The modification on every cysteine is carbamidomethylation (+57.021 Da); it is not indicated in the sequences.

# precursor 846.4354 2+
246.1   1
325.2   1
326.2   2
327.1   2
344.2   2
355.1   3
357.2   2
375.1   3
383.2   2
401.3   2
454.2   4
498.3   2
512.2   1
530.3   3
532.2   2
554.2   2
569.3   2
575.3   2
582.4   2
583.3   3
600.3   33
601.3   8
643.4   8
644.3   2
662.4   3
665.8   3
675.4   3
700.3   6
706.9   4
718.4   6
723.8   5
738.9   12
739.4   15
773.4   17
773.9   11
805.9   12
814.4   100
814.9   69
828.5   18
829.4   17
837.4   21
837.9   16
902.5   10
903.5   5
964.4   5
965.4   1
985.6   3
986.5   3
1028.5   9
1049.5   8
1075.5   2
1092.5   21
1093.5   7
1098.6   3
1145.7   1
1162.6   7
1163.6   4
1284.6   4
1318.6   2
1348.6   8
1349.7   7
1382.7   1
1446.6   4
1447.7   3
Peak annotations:
* 375.1 = y3 +EVK
* 600.3 = y5 +PQ
* 902.5 = y8 +SSK
* 1049.5 = y9 +M(+15.99)
* 1162.6 = y10 +L
* 1348.6 = y12 +GE
* 739.4 = y13++ +K
* 344.2 = b3 +TNK
* 530.3 = b5 +GE
* 643.4 = b6 +L
* 964.4 = b9 +M(+15.99)SS
* 1092.5 = b10 +K
* 1446.6 = b13 +PQE
* 723.8 = b13++
* 773.9 = b14++ +V
* 357.2 = y3-H2O
* 583.3 = y5-NH3
* 665.8 = y12-H2O++
* 326.2 = b3-H2O
* 327.1 = b3-NH3
* 383.2 = b4-H2O
* 512.2 = b5-H2O
* 773.4 = b7-NH3
* 1075.5 = b10-NH3
* 837.4 = precursor-H2O++
* 601.3 = y5 M+1
* 644.3 = b6 M+1
* 903.5 = y8 M+1
* 965.4 = b9 M+1
* 1093.5 = b10 M+1
* 1163.6 = y10 M+1
* 1349.7 = y12 M+1
* 1447.7 = b13 M+1
Sequence: TNKGELM(+15.99)SSKPQEVK
ID confidence: high
Formula: C70H122N20O26S; Mass error: +0.2 ppm; Share of listed intensity explained: 43%; Bonds covered: 10 of 14; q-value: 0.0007; Measured neutral mass: 1690.856 Da

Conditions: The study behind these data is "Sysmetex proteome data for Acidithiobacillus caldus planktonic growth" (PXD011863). This sample is of Acidithiobacillus caldus origin. Recorded for this sample: material: planktonic cells. Proteolysis: trypsin. Source instrument: LTQ Orbitrap Elite. Fragment tolerance: 0.5 m/z.